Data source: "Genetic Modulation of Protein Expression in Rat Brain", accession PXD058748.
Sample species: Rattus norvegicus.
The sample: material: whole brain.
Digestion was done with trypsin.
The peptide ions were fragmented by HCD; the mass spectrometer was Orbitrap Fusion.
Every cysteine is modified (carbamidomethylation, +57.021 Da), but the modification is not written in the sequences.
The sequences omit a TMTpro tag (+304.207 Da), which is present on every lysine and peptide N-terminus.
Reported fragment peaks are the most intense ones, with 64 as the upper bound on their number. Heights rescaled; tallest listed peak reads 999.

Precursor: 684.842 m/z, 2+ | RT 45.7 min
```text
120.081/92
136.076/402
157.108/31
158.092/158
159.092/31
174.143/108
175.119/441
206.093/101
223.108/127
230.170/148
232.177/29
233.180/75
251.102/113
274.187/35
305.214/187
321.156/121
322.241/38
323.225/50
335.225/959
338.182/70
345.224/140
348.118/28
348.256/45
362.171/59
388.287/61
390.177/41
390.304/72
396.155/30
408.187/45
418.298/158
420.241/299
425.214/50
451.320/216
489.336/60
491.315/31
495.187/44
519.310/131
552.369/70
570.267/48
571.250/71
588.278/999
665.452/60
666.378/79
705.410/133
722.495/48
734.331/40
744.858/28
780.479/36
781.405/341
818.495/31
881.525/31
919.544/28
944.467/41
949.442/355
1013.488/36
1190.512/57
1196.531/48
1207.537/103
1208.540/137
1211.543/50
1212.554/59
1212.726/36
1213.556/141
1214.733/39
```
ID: DVFDYSYR (0.99)
Explained intensity: 54%
Cleavages seen: 7 of 7
From protein: Sorting nexin 25 (Snx25, A0A8I5ZS17)
Position in protein: 153-160
Taxon: Rattus norvegicus
Order taken from the database: none
Peak assignments: 175.119 [y1], 338.182 [y2], 425.214 [y3], 588.278 [y4], 949.442 [y7], 420.241 [b1], 519.310 [b2], 666.378 [b3], 781.405 [b4], 944.467 [b5], 157.108 [y1-H2O], 158.092 [y1-NH3], 321.156 [y2-NH3], 408.187 [y3-NH3], 570.267 [y4-H2O], 571.250 [y4-NH3], 1013.488 [b6-H2O], 491.315 [a2], 223.108 [int YS-CO], 251.102 [int YS], 362.171 [int VFD], 120.081 [Imm-F], 136.076 [Imm-Y], 305.214 [intact tag]